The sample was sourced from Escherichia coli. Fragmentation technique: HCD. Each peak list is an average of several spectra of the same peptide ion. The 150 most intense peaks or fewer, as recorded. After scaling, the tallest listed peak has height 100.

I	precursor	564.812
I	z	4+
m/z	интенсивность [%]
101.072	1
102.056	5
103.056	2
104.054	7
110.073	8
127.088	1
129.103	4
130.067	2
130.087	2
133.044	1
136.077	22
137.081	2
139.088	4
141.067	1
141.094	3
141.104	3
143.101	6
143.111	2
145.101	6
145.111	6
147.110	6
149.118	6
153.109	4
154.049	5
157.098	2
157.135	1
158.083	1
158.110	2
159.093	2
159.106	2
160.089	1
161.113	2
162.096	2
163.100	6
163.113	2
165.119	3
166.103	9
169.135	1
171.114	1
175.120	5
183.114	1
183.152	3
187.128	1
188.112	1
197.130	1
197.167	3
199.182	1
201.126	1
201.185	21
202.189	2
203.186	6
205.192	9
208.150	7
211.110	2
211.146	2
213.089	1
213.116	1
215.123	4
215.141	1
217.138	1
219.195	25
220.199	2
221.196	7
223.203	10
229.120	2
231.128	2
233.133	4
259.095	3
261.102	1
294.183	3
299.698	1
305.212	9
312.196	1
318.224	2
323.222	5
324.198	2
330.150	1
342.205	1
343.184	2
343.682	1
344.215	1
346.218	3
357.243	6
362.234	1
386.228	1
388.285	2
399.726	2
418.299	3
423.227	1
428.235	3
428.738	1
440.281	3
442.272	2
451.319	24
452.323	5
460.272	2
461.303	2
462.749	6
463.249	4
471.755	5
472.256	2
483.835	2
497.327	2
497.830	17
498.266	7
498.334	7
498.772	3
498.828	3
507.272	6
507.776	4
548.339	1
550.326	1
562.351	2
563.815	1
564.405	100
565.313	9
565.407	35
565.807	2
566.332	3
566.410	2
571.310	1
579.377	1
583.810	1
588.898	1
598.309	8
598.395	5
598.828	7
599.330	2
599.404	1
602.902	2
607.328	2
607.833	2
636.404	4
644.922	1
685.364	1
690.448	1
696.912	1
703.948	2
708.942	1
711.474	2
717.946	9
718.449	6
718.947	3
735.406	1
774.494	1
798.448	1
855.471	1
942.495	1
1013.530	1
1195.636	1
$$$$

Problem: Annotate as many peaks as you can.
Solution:
y1	451.319
imm. Y	136.077
intact tag	305.212
imm. H	110.073
imm. M	104.054
b9-NH3^2	598.828
b7-H2O^2	498.266
b6-H2O^2	462.749
b7^2	507.272
b6^2	471.755
y1 iso1	452.323
imm. E	102.056
b7^2 iso1	507.776
b6-H2O^2 iso1	463.249
y3	636.404
b7-H2O^2 iso1	498.772
b5^2	428.235
b9^2	607.328
b3^2	343.184
b9-NH3^2 iso1	599.330
b6^2 iso1	472.256
b9^2 iso1	607.833
imm. Y iso1	137.081
b4^2	399.726
b1	442.272
b9-H2O	1195.636
b4	798.448
y2-NH3	548.339
b6	942.495
b7	1013.530
b3^2 iso1	343.682
b5	855.471
b2	571.310
b5^2 iso1	428.738
b3	685.364

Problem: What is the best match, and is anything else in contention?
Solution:
  [iTRAQ8plex]-HENLGSALSYMLANK[iTRAQ8plex] 99%

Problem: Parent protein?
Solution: Serine acetyltransferase (cysE, P0A9D4), residues 38 to 52.

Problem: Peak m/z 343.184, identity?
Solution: m/z 343.184 is labelled b3^2, which refers to the first 3 residues (HEN), charge 2+.

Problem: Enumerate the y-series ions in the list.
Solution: y1 and y3.

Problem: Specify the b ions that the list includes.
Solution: b1, b2, b3, b4, b5, b6, b7 and b9.